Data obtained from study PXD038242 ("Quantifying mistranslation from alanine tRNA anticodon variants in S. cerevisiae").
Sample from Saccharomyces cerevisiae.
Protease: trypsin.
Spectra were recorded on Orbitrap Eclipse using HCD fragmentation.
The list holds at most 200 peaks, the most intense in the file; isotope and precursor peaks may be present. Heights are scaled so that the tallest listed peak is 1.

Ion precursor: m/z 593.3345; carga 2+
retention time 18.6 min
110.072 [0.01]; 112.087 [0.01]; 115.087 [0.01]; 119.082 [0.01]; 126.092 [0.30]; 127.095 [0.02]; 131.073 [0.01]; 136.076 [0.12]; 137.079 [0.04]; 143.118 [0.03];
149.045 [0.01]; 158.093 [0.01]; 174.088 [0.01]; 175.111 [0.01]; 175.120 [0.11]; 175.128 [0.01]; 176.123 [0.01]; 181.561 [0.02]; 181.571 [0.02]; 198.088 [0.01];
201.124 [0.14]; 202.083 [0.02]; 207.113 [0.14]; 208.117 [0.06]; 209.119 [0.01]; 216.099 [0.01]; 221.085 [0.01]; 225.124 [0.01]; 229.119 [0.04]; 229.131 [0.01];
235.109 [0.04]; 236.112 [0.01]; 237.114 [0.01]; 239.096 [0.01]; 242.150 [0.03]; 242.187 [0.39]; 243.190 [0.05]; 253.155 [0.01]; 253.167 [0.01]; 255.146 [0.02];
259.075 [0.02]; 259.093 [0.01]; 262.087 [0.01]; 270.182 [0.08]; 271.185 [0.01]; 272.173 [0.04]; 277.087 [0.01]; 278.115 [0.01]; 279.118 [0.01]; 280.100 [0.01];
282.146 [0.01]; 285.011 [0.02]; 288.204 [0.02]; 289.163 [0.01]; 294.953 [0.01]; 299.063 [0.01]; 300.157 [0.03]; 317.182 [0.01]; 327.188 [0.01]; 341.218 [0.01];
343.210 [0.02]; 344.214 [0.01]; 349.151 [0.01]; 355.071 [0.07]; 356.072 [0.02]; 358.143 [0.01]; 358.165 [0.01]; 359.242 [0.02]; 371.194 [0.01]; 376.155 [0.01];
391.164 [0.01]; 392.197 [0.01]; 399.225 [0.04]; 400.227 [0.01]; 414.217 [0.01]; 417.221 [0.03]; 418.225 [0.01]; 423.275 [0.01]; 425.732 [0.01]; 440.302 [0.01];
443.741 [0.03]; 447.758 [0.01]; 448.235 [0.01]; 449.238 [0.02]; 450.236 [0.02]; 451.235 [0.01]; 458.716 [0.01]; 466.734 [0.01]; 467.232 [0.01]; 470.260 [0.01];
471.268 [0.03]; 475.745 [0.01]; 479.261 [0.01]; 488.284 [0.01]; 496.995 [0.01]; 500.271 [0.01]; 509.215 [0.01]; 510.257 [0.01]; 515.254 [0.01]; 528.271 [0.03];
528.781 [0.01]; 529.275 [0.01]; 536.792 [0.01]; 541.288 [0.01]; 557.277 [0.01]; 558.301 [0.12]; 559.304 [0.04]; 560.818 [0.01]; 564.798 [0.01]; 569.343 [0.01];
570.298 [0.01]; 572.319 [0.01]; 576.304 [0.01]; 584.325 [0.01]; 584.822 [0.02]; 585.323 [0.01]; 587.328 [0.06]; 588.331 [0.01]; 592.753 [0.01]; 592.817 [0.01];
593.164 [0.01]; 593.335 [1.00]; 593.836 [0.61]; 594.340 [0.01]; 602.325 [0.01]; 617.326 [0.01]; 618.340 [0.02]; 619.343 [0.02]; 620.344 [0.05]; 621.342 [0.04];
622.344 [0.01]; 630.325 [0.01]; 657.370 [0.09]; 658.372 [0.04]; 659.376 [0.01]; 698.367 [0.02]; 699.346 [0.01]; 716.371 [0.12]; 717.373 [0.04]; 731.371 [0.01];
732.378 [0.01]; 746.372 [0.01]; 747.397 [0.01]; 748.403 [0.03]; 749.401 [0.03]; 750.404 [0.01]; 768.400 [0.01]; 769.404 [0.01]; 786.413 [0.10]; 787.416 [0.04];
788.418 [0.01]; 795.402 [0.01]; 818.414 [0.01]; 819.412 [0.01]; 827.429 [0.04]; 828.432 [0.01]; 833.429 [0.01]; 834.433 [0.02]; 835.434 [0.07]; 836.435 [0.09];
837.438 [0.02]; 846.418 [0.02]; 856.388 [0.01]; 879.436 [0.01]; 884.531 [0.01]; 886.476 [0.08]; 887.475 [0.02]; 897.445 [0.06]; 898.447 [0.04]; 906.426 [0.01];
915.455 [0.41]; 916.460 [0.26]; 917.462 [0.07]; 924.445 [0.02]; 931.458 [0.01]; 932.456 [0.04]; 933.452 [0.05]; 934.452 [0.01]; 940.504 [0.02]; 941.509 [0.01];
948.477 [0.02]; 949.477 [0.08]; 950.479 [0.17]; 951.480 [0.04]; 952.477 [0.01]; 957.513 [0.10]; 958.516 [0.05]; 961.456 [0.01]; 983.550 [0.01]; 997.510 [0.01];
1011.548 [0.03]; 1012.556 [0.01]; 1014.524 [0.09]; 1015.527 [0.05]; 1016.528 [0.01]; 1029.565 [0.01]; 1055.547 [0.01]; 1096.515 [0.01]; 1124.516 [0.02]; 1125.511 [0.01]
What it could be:
1. IRK(ac)EEEIAR (prob. 0.90)
Modified residues: acetylation on K3; Formula: C50H88N16O17; Theoretical neutral mass: 1184.6513 Da; Explained intensity: 32%; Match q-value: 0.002; Taxon: Saccharomyces cerevisiae; Stretches of unproven order: R2-K3
Interpreted peaks: 112.087 is imm R-NH3 | 126.092 is imm K(ac)-NH3 | 127.095 is imm K(ac)-NH3+i | 143.118 is imm K(ac) | 158.093 is y1-NH3 | 175.120 is y1 | 176.123 is y1+i | 229.131 is y2-NH3 | 253.167 is b2-NH3 | 359.242 is y3 | 414.217 is b6^2 | 423.275 is b3-NH3 | 440.302 is b3 | 488.284 is y4 | 536.792 is y8^2 | 569.343 is b4 | 584.325 is prec-H2O^2 | 584.822 is prec-NH3^2 | 585.323 is prec-NH3^2+i | 593.335 is prec^2 | 593.836 is prec^2+i | 594.340 is prec^2+2i | 617.326 is y5 | 746.372 is y6 | 827.429 is b6 | 828.432 is b6+i | 940.504 is b7 | 941.509 is b7+i | 983.550 is a8 | 1011.548 is b8 | 1012.556 is b8+i | 1055.547 is y8-NH3